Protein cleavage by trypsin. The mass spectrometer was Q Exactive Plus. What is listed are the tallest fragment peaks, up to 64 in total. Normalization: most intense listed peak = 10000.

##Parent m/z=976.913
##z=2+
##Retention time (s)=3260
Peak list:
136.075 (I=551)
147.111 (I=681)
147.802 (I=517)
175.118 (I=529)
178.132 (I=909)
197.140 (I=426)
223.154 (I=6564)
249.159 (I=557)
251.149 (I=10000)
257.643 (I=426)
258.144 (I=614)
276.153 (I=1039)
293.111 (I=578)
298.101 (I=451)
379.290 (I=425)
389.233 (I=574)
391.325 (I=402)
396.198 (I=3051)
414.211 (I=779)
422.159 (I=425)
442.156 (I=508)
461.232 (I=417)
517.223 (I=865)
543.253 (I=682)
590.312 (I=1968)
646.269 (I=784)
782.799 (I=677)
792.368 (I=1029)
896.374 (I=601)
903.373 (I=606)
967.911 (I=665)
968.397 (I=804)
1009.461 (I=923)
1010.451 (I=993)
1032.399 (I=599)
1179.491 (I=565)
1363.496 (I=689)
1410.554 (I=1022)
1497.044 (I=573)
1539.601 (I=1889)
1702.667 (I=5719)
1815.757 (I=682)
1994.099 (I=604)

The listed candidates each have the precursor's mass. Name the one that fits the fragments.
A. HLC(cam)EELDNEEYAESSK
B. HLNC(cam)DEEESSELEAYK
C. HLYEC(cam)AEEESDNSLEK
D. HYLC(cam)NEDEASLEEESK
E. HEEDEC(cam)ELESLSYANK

C, i.e. HLYEC(cam)AEEESDNSLEK. Compare the matched b and y ions: 4 for A, 4 for B, 17 for C, 4 for D and 2 for E.

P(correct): 99%
Matched peaks:
251.149,b(2)
223.154,a(2)
1702.667,y(14)
396.198,b(3)-18
590.312,y(5)
1539.601,y(13)
276.153,y(2)
792.368,y(7)
1410.554,y(12)
517.223,y(9)-17^2
968.397,prec-17^2
414.211,b(3)
1363.496,b(11)
543.253,b(4)
1815.757,y(15)
147.111,y(1)
782.799,b(13)^2
967.911,prec-18^2
258.144,y(2)-18
903.373,b(7)
1032.399,b(8)
293.111,internal YE
389.233,y(3)
1179.491,y(10)
136.075,immonium Y